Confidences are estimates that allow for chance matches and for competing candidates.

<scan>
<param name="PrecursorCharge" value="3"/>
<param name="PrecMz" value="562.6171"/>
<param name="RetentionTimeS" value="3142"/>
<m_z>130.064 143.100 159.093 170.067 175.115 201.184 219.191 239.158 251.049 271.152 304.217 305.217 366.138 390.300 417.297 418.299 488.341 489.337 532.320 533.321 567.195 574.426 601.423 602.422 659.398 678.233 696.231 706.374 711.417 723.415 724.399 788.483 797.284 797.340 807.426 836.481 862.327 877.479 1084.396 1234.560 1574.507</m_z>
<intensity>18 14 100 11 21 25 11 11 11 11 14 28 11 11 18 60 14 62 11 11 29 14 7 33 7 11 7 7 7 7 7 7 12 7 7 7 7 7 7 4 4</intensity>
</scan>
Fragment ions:
y(1) +R	175.115
y(4) +C[+45.9877]EN	567.195
y(5) +E	696.231
y(6) +T	797.284
y(8) +WT	1084.396
b(1) +[+304.2054]-I	418.299
b(2) +A	489.337
b(3) +I	602.422
b(4) +W	788.483
y(5)-H2O	678.233
a(1)	390.300
a(3)	574.426
imm W	159.093
Top candidate: [+304.2054]-IAIWTTEC[+45.9877]ENR, 0.99
Modified residues: an iTRAQ 8-plex tag on the N-terminus and methylthio (MMTS) blocking on C8
Calculated monoisotopic mass: 1684.8220 Da
Intensity explained: 55%
Taxon: Homo sapiens
Measured neutral mass: 1684.829 Da
Order not shown by the fragments: C8-N10

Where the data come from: The sample under study is from Homo sapiens. Protease for the digest: trypsin. Acquisition instrument: TripleTOF 5600.